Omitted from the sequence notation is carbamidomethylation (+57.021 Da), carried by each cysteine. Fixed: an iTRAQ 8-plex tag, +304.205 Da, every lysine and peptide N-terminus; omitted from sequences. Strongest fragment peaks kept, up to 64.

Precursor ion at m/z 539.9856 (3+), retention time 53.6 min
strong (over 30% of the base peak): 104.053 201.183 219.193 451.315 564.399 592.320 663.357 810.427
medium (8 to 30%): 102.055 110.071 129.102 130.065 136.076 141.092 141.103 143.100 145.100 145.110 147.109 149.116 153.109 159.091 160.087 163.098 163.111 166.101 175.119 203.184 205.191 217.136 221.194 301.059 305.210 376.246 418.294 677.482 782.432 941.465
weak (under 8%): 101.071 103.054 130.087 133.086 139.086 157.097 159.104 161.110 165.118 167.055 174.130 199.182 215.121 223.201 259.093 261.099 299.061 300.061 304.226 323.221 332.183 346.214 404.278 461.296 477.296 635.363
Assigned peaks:
451.315  y1+
564.399  y2+
677.482  y3+
376.246  b1+
477.296  b2+
592.320  b3+
663.357  b4+
810.427  b5+
941.465  b6+
635.363  a4+
782.432  a5+
104.053  Imm-M
305.210  intact tag
Assignment: ATDAFMILK
Assignment confidence: very high
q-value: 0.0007
From protein: J domain-containing protein (PCOR1329_LOCUS50277, A0ABN9UQL9)
Position in protein: 92-100
Residues the ladder does not order: none

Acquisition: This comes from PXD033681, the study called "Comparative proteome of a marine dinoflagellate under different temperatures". The sample is from Prorocentrum donghaiense. Trizol protein extraction, reduction/alkylation, trypsin digestion, C18 desalting, iTRAQ 8-plex labelling, high-pH reversed-phase fractionation, nano-LC-MS/MS on a Q Exactive. Sample conditions: material: cells; medium: K medium in filtered seawater (30 psu); itraq mix: 19, 22, 25 and 28 °C, two biological replicates each. Cleavage enzyme: trypsin. MS2 spectra: HCD, acquired on Q Exactive.